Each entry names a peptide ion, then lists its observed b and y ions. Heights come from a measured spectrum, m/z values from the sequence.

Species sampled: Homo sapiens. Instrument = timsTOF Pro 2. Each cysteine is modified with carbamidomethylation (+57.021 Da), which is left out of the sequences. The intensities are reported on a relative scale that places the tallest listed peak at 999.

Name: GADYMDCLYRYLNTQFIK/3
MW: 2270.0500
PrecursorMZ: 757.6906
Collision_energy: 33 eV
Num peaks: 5
535.324 637 y4+
673.367 999 y10++
867.438 733 y13++
932.958 696 y14++
1072.003 829 y16++

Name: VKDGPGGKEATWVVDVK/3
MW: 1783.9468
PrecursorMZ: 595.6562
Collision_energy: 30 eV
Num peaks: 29
246.181 542 y2+
343.198 246 b3+
400.219 556 b4+
423.740 865 y7++
434.730 921 b9++
459.258 999 y8++
460.277 514 y4+
470.248 148 b10++
520.772 682 b11++
559.345 570 y5+
613.812 563 b12++
616.338 732 y11++
663.346 492 b13++
693.375 921 y13++
712.880 929 b14++
721.886 612 y14++
739.410 373 b8+
745.424 718 y6+
770.394 760 b15++
779.399 647 y15++
819.928 802 b16++
843.446 528 y16++
846.472 408 y7+
868.452 331 b9+
917.509 725 y8+
1040.537 317 b11+
1046.552 570 y9+
1231.668 464 y11+
1442.764 359 y14+

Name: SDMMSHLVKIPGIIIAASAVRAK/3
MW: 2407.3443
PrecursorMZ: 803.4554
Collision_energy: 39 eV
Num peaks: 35
316.198 735 y6++
374.251 247 y3+
443.777 879 y9++
465.147 672 b4+
473.319 620 y4+
500.319 643 y10++
544.357 482 y5+
552.179 528 b5+
571.788 672 b10++
620.315 758 b11++
631.389 431 y6+
633.898 545 y13++
648.826 746 b12++
689.238 539 b6+
690.440 545 y14++
702.426 844 y7+
705.368 626 b13++
761.910 557 b14++
773.463 632 y8+
802.322 804 b7+
804.022 787 y16++
818.452 763 b15++
860.564 689 y17++
886.547 999 y9+
889.489 746 b17++
901.391 264 b8+
929.093 459 y18++
933.005 459 b18++
999.631 390 y10+
1029.486 241 b9+
1131.627 666 b22++
1142.570 287 b10+
1169.736 276 y12+
1266.789 230 y13+
1522.812 500 b14+

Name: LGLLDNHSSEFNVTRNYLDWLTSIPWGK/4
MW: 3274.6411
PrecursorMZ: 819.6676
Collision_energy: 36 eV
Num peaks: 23
284.197 85 b3+
394.719 352 y7++
469.241 170 b9++
487.266 692 y4+
544.300 384 y9++
600.350 225 y5+
664.318 249 b12++
687.382 122 y6+
713.852 323 b13++
788.430 999 y7+
850.442 135 b8+
901.514 199 y8+
937.474 135 b9+
980.979 207 b17++
1037.521 98 b18++
1066.516 294 b10+
1087.594 140 y9+
1095.035 143 b19++
1105.573 366 y18++
1188.074 496 b20++
1202.620 215 y10+
1244.616 305 b21++
1338.656 188 b23++

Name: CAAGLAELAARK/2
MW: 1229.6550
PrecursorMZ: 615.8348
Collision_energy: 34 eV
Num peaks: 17
232.075 269 b2+
303.112 486 b3+
303.214 377 y2+
360.134 416 b4+
374.251 363 y3+
445.288 440 y4+
473.218 423 b5+
544.255 360 b6+
558.372 898 y5+
673.297 210 b7+
687.415 839 y6+
758.452 915 y7+
857.419 293 b9+
871.536 398 y8+
928.557 412 y9+
999.595 999 y10+
1070.632 437 y11+

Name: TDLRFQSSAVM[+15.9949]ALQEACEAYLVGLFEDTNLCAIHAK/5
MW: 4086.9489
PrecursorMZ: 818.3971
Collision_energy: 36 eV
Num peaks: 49
218.150 549 y2+
355.209 362 y3+
463.747 577 y8++
468.233 406 b8++
468.293 251 y4+
486.267 271 b4+
503.751 505 b9++
539.330 434 y5+
553.285 390 b10++
626.803 80 b11++
636.306 307 y11++
662.322 999 b12++
699.361 211 y6+
709.840 852 y12++
718.864 267 b13++
766.382 267 y13++
782.893 458 b14++
794.893 605 y14++
812.445 119 y7+
844.427 764 y15++
847.414 366 b15++
848.426 561 b7+
882.933 521 b16++
900.969 498 y16++
926.488 386 y8+
935.458 243 b8+
962.948 211 b17++
982.501 720 y17++
1006.495 219 b9+
1018.020 756 y18++
1027.469 442 b18++
1027.535 72 y9+
1062.988 318 b19++
1082.541 330 y19++
1105.564 135 b10+
1142.562 239 y10+
1144.520 330 b20++
1162.556 267 y20++
1198.075 879 y21++
1201.062 275 b21++
1262.596 378 y22++
1271.605 72 y11+
1323.636 259 b12+
1326.625 279 y23++
1335.649 358 b24++
1418.673 322 y12+
1418.686 119 y25++
1436.720 290 b13+
1588.779 299 y14+

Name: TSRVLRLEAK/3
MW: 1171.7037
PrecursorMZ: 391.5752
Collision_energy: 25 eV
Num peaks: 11
218.150 351 y2+
345.188 375 b3+
413.767 474 b7++
444.257 225 b4+
460.277 351 y4+
478.288 999 b8++
492.819 464 y8++
513.806 511 b9++
536.335 610 y9++
557.341 123 b5+
729.462 262 y6+

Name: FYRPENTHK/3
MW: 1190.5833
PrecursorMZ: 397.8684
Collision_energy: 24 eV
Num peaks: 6
284.172 999 y2+
441.233 831 y7++
499.262 361 y4+
522.765 782 y8++
725.358 295 y6+
908.426 277 b7+

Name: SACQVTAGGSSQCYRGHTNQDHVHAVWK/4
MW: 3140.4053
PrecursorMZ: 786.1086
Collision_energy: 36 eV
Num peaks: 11
319.107 663 b3+
447.166 999 b4+
503.298 781 y4+
546.234 865 b5+
640.357 579 y5+
718.319 705 b7+
736.363 269 y12++
832.362 554 b9+
1233.612 285 y10+
1294.515 84 b13+
1298.597 403 y23++

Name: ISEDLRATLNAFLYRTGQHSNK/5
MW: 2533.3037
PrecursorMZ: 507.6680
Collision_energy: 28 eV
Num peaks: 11
464.241 598 y8++
485.247 305 y4+
545.773 999 y9++
602.315 808 y10++
613.305 622 y5+
670.327 490 y6+
675.849 814 y11++
711.368 299 y12++
768.389 664 y13++
785.415 359 b7+
886.463 365 b8+